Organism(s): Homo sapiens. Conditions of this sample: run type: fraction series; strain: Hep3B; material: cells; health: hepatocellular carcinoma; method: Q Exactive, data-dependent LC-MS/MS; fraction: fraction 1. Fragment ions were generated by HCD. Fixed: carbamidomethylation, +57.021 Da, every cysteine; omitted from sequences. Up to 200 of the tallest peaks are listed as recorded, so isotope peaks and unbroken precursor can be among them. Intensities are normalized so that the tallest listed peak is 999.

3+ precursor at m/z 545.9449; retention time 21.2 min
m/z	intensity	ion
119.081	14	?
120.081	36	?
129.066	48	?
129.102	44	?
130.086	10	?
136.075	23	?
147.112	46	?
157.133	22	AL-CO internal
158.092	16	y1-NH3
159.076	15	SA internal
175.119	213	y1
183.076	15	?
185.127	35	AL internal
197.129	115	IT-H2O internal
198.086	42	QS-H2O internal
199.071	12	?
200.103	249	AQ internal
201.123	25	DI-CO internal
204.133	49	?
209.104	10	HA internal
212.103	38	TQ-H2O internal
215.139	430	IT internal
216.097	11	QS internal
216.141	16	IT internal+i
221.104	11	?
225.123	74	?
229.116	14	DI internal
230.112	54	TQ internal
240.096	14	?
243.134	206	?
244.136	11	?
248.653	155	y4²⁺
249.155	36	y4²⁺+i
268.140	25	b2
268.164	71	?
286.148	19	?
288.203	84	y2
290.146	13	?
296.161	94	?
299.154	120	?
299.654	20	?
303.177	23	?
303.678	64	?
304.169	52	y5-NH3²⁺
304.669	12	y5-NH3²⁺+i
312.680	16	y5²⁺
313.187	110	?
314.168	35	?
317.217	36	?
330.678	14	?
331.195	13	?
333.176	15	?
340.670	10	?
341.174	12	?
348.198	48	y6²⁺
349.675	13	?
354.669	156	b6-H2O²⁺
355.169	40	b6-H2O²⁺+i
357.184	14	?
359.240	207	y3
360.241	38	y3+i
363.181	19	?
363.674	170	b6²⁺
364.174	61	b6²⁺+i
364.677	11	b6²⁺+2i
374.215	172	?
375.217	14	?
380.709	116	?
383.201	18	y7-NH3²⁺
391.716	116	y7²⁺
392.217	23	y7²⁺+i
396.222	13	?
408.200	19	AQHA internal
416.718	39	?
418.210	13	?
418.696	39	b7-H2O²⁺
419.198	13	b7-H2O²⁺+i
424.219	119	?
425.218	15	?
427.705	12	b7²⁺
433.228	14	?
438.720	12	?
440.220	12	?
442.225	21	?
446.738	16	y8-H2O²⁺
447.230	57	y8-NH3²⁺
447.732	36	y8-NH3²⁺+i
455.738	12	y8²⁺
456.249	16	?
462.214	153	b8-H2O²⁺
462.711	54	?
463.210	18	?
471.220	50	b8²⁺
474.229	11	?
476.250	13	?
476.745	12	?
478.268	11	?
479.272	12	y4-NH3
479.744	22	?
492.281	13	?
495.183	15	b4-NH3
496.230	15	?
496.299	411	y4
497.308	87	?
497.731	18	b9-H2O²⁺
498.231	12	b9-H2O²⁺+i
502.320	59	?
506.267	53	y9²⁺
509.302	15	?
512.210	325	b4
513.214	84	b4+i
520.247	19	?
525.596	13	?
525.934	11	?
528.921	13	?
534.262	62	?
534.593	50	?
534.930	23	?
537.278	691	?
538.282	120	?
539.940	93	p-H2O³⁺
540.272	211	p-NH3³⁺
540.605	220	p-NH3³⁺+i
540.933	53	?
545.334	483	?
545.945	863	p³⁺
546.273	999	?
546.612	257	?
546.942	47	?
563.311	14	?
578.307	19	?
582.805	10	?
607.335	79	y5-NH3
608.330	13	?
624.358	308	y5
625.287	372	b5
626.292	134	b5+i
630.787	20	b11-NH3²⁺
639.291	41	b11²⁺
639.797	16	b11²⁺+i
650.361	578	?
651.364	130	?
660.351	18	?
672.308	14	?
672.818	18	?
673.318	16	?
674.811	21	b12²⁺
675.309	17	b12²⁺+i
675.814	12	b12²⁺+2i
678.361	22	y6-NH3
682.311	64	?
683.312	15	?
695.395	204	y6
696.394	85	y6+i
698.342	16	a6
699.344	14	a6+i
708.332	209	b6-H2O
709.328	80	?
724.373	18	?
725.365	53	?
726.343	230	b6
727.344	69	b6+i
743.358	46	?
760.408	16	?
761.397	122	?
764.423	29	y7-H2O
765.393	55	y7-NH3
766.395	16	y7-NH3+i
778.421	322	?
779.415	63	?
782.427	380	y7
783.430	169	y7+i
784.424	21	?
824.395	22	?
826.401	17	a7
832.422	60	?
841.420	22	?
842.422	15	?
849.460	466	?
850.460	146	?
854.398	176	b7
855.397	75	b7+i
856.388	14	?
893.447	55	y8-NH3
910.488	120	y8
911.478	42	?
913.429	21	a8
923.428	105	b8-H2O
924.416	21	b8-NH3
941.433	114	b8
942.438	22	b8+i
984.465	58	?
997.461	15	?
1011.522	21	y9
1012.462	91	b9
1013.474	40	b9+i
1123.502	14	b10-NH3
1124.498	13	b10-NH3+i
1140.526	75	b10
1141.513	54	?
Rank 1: [-17.0265]-QREDITQSAQHALR
Assignment confidence: almost certain, 99%
Formula: C67H110N24O24
Intensity explained: 54%
Neutral mass: 1634.813 Da
Residues whose order the peaks leave open: Q1-R2, E3-D4